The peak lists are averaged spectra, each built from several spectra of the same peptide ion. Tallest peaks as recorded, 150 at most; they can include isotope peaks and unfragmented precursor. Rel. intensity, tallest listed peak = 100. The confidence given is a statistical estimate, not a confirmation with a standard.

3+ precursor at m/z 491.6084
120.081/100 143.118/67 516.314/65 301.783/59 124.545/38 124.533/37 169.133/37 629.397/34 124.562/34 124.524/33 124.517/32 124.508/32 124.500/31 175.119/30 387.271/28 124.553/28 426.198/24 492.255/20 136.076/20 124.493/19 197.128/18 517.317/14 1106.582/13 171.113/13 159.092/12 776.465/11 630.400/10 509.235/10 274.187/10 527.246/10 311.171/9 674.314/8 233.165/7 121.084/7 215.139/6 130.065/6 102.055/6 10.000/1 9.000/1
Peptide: GLPVNDTFIELVR
Estimated confidence: firm
Other contenders: none
Molecular formula: C67H109N17O20
Theoretical neutral mass: 1471.8035 Da
Share of listed intensity explained: 55%
Protein: Dihydroorotase (pyrC, P05020)
Protein positions: 305-317
Species: Escherichia coli
Peak labels:
imm(E) 102.055
imm(F) 120.081
imm(F) 13C 121.084
a2 143.118
internal PV-28 169.133
b2 171.113
y1 175.119
internal PV 197.128
y2 274.187
internal PVN 311.171
y3 387.271
internal PVND 426.198
y4 516.314
y4 13C 517.317
internal PVNDT 527.246
y5 629.397
y5 13C 630.400
internal PVNDTF 674.314
y6 776.465
y9 1106.582

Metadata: Organism of origin: Escherichia coli. The peptide ions were fragmented by HCD.